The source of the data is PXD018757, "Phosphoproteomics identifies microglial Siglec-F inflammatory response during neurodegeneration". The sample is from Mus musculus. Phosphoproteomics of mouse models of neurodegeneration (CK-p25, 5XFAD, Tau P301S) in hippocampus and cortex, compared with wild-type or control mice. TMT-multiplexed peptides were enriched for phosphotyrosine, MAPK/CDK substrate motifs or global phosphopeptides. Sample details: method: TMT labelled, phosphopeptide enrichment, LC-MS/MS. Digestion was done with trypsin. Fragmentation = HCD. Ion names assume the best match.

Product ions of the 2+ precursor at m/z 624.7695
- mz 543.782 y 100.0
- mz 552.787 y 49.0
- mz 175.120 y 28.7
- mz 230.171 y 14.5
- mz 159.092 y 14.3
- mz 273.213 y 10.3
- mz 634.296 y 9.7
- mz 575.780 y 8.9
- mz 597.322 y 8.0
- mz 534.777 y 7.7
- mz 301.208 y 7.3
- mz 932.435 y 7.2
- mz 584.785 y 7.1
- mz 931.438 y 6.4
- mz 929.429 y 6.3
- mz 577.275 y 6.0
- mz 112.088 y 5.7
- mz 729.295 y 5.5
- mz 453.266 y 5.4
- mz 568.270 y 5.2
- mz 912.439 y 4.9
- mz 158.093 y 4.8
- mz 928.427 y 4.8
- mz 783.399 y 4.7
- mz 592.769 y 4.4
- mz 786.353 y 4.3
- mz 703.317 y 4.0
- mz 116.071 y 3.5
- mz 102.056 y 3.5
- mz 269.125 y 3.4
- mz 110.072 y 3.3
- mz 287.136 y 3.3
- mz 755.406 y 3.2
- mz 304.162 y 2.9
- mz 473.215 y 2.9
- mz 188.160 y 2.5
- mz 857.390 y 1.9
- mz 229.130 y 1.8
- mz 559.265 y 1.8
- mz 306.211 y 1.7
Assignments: 175.12 (y1), 304.16 (y2), 577.28 (y4), 634.30 (y5), 301.21 (b1), 158.09 (y1-NH3), 287.14 (y2-NH3), 473.22 (y3-NH3), 559.27 (y4-H2O), 703.32 (y6-H3PO4), 273.21 (a1), 575.78 (precursor-H3PO4^2), 592.77 (precursor-CH4SO^2), 102.06 (Imm-E), 112.09 (Imm-R-NH3), 159.09 (Imm-W), 230.17 (cleaved tag)
Interpretation: (+229.16)-AM(+15.99)S(+79.97)GSWER [very strong, 98%]
Elemental formula: C46[13C]4H79N13[15N]O19PS
Bond coverage: 5 of 7
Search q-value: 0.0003
Protein: Reticulophagy regulator 3 (Retreg3, Q9CQV4)
Position in protein: 24-31
Organism: Mus musculus
Precursor neutral mass: 1247.524 Da
Order not shown by the fragments: M2-S3, S5-W6